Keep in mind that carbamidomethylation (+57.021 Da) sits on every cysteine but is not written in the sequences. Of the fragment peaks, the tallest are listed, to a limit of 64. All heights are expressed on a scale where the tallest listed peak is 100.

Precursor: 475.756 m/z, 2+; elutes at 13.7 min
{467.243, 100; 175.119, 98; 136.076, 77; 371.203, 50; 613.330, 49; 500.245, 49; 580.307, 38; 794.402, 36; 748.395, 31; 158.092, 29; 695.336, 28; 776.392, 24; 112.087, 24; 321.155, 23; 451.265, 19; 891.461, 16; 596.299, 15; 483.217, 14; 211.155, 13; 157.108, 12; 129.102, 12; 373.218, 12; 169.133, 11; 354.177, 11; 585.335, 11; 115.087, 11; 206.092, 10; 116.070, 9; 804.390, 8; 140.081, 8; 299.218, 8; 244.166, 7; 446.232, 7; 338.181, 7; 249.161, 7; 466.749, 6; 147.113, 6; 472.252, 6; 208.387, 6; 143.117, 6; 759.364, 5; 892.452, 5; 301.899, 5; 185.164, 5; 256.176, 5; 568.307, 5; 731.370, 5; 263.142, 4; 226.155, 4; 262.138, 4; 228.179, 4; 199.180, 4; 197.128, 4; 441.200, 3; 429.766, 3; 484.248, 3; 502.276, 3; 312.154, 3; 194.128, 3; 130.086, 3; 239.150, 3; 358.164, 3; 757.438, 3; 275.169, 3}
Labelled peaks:
175.119: y1
338.181: y2
451.265: y3
580.307: y4
695.336: y5
794.402: y6
256.176: b2
371.203: b3
500.245: b4
613.330: b5
776.392: b6
157.108: y1-H2O
158.092: y1-NH3
321.155: y2-NH3
239.150: b2-NH3
354.177: b3-NH3
483.217: b4-NH3
596.299: b5-NH3
759.364: b6-NH3
228.179: a2
472.252: a4
585.335: a5
748.395: a6
466.749: precursor-H2O++
467.243: precursor-NH3++
112.087: imm(R-NH3)
136.076: imm(Y)
Top candidate: RVDELYR - 0.99
PTMs: none
Molecular formula: C41H67N13O13
Monoisotopic mass: 949.4981 Da

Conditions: Proteins were proteolysed with trypsin. How were the spectra acquired? On Q Exactive, using HCD.